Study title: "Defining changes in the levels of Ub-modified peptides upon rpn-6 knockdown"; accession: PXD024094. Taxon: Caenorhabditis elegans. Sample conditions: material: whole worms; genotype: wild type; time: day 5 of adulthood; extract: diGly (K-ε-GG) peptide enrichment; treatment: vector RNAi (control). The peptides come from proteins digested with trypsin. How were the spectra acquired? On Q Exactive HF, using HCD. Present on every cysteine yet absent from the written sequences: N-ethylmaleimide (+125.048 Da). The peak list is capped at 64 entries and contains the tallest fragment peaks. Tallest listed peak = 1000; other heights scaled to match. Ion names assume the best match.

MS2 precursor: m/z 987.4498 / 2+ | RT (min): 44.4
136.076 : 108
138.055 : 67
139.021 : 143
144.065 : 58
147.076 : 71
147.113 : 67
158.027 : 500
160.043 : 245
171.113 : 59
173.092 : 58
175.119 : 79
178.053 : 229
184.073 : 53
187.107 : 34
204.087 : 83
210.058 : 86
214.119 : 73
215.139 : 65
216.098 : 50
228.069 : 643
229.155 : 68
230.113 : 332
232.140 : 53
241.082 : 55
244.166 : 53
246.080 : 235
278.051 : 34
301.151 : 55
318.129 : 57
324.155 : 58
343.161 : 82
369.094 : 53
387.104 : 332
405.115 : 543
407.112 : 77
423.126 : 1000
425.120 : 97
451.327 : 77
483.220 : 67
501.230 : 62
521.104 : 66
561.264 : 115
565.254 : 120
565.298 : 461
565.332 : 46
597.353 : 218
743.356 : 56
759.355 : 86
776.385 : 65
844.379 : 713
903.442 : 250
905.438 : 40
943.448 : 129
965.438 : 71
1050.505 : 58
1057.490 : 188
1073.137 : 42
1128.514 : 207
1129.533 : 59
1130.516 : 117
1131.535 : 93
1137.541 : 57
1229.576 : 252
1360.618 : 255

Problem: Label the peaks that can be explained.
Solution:
- 175.119: y1
- 232.140: y2
- 561.264: y5
- 844.379: y8
- 943.448: y9
- 1057.490: y10
- 1229.576: y12
- 1360.618: y13
- 1130.516: b9
- 483.220: internal EEK(gg)-18
- 501.230: internal EEK(gg)

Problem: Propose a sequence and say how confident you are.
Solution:
#1 (ac)-AEEK(gg)MTANVPADAEEGR (firm)

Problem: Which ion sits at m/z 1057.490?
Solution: m/z 1057.490 corresponds to y10, i.e. the last 10 residues (NVPADAEEGR), charge 1+.

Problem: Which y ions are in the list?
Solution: y1, y2, y5, y8, y9, y10, y12 and y13.

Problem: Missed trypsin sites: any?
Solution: No.

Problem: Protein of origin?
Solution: Plasma membrane proteolipid 3 (CELE_T23B3.2, P91491), residues 2 to 18.